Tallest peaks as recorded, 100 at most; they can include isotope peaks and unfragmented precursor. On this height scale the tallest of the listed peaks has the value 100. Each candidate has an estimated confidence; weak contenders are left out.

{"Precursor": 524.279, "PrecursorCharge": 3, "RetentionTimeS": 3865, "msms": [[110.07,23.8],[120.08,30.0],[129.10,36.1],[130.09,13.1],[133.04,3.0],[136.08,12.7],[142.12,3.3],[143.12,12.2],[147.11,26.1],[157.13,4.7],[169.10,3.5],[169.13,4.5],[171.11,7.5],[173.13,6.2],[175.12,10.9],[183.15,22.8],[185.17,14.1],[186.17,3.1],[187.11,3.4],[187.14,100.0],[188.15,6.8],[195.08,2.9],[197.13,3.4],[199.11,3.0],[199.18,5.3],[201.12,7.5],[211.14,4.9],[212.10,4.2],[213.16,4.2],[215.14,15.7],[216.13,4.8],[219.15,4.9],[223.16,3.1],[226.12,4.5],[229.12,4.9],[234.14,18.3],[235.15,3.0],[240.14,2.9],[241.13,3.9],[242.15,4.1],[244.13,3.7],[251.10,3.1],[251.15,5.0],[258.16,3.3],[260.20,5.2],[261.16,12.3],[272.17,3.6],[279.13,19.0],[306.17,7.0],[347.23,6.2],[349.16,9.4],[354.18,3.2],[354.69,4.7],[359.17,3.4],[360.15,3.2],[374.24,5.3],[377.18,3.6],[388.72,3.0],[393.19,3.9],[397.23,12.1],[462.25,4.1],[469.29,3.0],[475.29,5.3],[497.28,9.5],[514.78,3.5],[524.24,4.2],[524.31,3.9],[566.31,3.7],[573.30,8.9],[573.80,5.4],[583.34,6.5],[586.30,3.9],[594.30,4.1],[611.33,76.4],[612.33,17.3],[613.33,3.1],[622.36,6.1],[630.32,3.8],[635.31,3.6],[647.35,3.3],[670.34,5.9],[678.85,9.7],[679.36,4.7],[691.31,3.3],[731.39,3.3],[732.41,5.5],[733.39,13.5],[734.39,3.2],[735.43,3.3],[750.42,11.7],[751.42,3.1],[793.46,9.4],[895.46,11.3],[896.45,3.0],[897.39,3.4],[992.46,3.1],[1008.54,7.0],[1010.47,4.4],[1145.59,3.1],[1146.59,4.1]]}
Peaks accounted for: 147.11 [y1] | 234.14 [y2] | 347.23 [y3] | 735.43 [y7] | 895.46 [y8] | 1008.54 [y9] | 1145.59 [y10] | 573.30 [y10++] | 630.32 [y11++] | 678.85 [y12++] | 215.14 [b2] | 129.10 [y1-H2O] | 130.09 [y1-NH3] | 216.13 [y2-H2O] | 670.34 [y12-NH3++] | 197.13 [b2-H2O] | 187.14 [a2] | 349.16 [internal PNH] | 462.25 [internal LPNH] | 110.07 [imm. H] | 133.04 [imm. C(cam)] | 188.15 [a2 isotope] | 235.15 [y2 isotope] | 573.80 [y10++ isotope] | 679.36 [y12++ isotope] | 896.45 [y8 isotope] | 1146.59 [y10 isotope]
Sequences that fit: {"TLPNHLC[+57.0215]TSSLLSK": "high, 99%"}
Modified residues: carbamidomethylation on C7 | Molecular formula: C67H115N19O22S | Theoretical neutral mass: 1569.8185 Da | Matched intensity: 40% | Order taken from the database: T1-L2, T8-L11

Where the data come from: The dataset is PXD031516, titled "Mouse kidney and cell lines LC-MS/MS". Organism(s): Mus musculus. Recorded for this sample: genotype: wild type. The proteins had been digested by trypsin. Fragmented by HCD.